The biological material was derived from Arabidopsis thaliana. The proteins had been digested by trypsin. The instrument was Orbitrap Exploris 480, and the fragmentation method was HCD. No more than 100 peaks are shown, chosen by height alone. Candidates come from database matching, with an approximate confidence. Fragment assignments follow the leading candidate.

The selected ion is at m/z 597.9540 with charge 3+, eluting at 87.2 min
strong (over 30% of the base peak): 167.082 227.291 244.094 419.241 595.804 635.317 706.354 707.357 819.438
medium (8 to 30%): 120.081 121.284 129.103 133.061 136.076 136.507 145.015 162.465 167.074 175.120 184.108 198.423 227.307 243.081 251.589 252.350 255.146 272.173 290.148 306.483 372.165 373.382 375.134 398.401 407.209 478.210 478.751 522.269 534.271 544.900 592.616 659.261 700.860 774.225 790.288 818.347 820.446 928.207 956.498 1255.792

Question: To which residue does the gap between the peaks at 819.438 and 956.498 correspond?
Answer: A difference of 137.060 is observed; it matches histidine (H), residue mass 137.059.

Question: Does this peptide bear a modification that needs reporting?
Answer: Nope.

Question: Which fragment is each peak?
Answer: 175.12 (y1) | 272.17 (y2) | 419.24 (y3) | 534.27 (y4) | 635.32 (y5) | 706.35 (y6) | 819.44 (y7) | 956.50 (y8) | 478.75 (y8 2+) | 522.27 (y9 2+) | 595.80 (y10 2+) | 375.13 (b3) | 255.15 (y2-NH3) | 700.86 (y12-NH3 2+) | 243.08 (b2-NH3) | 818.35 (b7-H2O) | 478.21 (b8-H2O 2+) | 244.09 (internal DQ) | 372.17 (internal FSH) | 120.08 (immonium F) | 707.36 (y6 13C) | 820.45 (y7 13C)

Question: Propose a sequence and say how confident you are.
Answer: QMDQVFSHLATDFPR (prob. 99%)

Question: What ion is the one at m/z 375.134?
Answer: Assignment for m/z 375.134: b3, i.e. the first 3 residues (QMD), charge 1+.

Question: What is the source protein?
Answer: Monothiol glutaredoxin-S17 (GRXS17, Q9ZPH2), residues 38 to 52; the same sequence is also encoded elsewhere (other genes: 8).

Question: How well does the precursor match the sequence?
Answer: Theory gives m/z 597.9543; the error is then -0.5 ppm.

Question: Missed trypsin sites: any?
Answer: It has none.